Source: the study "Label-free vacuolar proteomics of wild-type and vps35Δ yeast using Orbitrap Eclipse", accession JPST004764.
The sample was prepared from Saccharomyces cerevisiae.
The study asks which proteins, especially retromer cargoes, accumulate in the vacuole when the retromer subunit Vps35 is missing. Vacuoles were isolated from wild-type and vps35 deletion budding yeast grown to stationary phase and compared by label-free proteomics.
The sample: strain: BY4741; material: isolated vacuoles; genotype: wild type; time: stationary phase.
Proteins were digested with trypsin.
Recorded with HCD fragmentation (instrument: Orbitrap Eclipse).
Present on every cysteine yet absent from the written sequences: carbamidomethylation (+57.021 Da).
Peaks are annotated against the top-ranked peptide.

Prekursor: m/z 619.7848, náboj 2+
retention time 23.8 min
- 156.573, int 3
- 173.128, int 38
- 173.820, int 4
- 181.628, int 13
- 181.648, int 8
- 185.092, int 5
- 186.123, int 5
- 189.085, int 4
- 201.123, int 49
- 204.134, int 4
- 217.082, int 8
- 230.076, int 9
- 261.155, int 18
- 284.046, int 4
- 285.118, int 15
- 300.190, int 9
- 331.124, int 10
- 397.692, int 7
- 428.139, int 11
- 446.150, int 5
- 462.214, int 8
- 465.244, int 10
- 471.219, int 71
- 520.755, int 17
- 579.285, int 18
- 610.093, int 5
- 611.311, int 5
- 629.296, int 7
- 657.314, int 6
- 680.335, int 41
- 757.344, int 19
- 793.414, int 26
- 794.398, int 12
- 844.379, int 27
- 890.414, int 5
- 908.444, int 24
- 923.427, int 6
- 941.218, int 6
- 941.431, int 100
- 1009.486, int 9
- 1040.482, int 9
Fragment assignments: 204.134 y2 +GK | 261.155 y3 +G | 465.244 y5 +GF | 579.285 y6 +N | 680.335 y7 +T | 793.414 y8 +L | 908.444 y9 +D | 1009.486 y10 +T | 230.076 b3 +GGD | 331.124 b4 +T | 446.150 b5 +D | 186.123 y2-H2O | 428.139 b5-H2O
First choice: GGDTDLTNGFGGK 0.99
Mods: none
Calculated monoisotopic mass: 1237.5575 Da
Mass error: -2.0 ppm
Intensity explained: 29%
Backbone bonds with an ion: 8 of 12
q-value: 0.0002
Organism: Saccharomyces cerevisiae
Measured neutral mass: 1237.555 Da